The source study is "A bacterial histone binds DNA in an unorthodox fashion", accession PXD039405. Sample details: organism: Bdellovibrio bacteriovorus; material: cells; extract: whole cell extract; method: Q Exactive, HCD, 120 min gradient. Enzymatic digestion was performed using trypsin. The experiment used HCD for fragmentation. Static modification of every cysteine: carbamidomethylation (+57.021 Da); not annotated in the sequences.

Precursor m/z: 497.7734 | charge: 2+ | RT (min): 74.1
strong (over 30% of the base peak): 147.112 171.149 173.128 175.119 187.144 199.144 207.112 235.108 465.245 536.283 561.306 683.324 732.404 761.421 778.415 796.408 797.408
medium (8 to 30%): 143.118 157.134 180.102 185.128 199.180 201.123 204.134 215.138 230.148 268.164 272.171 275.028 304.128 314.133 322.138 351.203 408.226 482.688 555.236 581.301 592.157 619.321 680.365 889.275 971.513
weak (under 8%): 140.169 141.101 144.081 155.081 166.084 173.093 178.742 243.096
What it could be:
1. VVLM(ox)AGGFGK, probability 0.99
Modified residues: oxidation on M4 | Chemical formula: C45H75N11O12S | Precursor error: +0.5 ppm | Matched intensity: 38% | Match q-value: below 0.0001 | Protein's organism: Bdellovibrio bacteriovorus | Observed mass: 993.532 Da | Residues the ladder does not order: none
Ions assigned: 147.112: y1, 171.149: a2, 199.144: b2, 204.134: y2, 351.203: y3, 408.226: y4, 465.245: y5, 536.283: y6, 619.321: y7-64, 683.324: y7, 732.404: y8-64, 796.408: y8